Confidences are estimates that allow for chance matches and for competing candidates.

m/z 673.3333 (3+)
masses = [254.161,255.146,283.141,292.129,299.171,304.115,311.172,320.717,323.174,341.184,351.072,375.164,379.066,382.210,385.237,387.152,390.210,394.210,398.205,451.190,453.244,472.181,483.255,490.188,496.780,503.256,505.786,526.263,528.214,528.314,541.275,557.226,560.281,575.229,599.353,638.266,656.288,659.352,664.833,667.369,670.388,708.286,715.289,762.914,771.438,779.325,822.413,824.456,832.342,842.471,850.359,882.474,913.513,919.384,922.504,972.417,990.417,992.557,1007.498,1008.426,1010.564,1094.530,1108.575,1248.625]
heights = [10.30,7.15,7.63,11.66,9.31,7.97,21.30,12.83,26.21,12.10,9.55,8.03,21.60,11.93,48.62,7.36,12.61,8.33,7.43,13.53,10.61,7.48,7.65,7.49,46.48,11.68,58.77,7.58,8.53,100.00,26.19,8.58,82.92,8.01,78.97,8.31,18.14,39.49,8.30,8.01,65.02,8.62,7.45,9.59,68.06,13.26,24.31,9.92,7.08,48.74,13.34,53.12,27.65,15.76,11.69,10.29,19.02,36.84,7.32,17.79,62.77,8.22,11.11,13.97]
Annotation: 528.314 (y(6)); 599.353 (y(7)); 771.438 (y(9)); 670.388 (y(8)); 1010.564 (y(12)); 505.786 (y(12)(2+)); 842.471 (y(10)); 496.780 (y(12)-18(2+)); 992.557 (y(12)-18); 913.513 (y(11)); 311.172 (internal APAA); 990.417 (b(11)-18); 1008.426 (b(11)); 919.384 (b(10)-18); 850.359 (b(9)); 779.325 (b(8)); 341.184 (internal PAAT); 382.210 (internal PAAAA); 292.129 (b(3)); 824.456 (y(10)-18); 708.286 (b(7)); 375.164 (b(4)-18); 304.115 (internal STD); 483.255 (internal PAATAA); 490.188 (b(5)-18); 387.152 (internal DEAA); 832.342 (b(9)-18)
Candidate peptides:
- GFSTDEAAASAPAATAAPAAAAK (very strong)
Precursor error: +1.4 ppm
Bonds covered: 11 of 22
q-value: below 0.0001
Protein: Uncharacterized protein (MXAN_2454, Q1D9J9)
Protein positions: 111-133
Precursor neutral mass: 2016.978 Da

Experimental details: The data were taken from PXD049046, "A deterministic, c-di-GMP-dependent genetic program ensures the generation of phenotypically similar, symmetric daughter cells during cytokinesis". Source organism: Myxococcus xanthus. Conditions of this sample: material: cells; treatment: biotin 100 µM and cephalexin 35 µg/ml; time: 4 h; medium: 1% CTT liquid medium; extract: streptavidin enrichment of biotinylated proteins, on-bead tryptic digest. Digestion protease: trypsin. Peptides were fragmented with HCD and the spectra were recorded on Orbitrap Exploris 480.